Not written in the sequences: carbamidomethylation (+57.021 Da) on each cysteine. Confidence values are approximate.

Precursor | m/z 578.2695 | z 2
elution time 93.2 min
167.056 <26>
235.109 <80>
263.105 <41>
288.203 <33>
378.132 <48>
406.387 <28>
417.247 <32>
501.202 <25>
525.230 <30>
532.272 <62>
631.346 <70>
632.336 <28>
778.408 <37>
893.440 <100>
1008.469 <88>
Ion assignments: {"288.203": "y2", "417.247": "y3", "532.272": "y4", "631.346": "y5", "778.408": "y6", "893.440": "y7", "1008.469": "y8", "263.105": "b2", "378.132": "b3", "235.109": "a2"}
Possible peptides:
1. FDDFVDELR | 99%
Modifications: none | Elemental formula: C52H74N12O18 | Theoretical neutral mass: 1154.5244 Da | Mass error: +0.0 ppm | Intensity explained: 81% | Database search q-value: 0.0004

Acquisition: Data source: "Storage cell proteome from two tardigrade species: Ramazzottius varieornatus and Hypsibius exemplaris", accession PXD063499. Organisms in this study: Ramazzottius varieornatus and Hypsibius exemplaris. The enzyme used for digestion was trypsin. Precursors were fragmented using HCD; instrument: Orbitrap Exploris 480.